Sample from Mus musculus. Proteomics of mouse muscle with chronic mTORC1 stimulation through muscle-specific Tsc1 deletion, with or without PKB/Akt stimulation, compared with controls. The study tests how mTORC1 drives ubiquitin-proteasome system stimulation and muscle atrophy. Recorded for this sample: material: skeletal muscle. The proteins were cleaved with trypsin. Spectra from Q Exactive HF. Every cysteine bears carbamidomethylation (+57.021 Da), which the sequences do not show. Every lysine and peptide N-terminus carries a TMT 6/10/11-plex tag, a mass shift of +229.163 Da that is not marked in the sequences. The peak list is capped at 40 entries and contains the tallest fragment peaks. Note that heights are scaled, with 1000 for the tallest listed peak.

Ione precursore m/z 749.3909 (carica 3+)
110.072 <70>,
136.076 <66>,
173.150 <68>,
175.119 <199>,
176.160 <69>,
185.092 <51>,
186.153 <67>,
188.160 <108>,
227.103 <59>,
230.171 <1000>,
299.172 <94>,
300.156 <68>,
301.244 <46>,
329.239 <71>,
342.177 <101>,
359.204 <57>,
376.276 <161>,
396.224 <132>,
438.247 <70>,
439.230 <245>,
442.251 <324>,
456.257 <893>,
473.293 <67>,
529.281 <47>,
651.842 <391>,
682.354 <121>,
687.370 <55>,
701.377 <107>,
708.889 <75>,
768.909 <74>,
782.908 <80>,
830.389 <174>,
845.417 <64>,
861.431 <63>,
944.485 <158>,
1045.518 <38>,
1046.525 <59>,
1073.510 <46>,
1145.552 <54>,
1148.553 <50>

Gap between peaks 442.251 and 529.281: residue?
The interval measures 87.030 and matches serine (S), residue mass 87.032.

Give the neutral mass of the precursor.
Computed: 2245.151 Da. Method: (m/z − 1.00728) × 3.

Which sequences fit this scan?
PDSWDKDVYPEPPSR (prob. 0.99)

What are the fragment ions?
230.171 is whole tag | 456.257 is y4 | 651.842 is b7++ | 442.251 is b2 | 439.230 is y4-NH3 | 175.119 is y1 | 830.389 is b5 | 944.485 is y8 | 682.354 is y6 | 701.377 is b8++ | 342.177 is y3-NH3 | 782.908 is b9++ | 708.889 is y10++ | 438.247 is y4-H2O | 473.293 is int. DK | 136.076 is immonium Y | 845.417 is y7 | 227.103 is int. PE | 359.204 is y3 | 185.092 is int. PS | 529.281 is b3

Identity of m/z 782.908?
The m/z 782.908 peak is b9++, meaning the first 9 residues (PDSWDKDVY), charge 2+.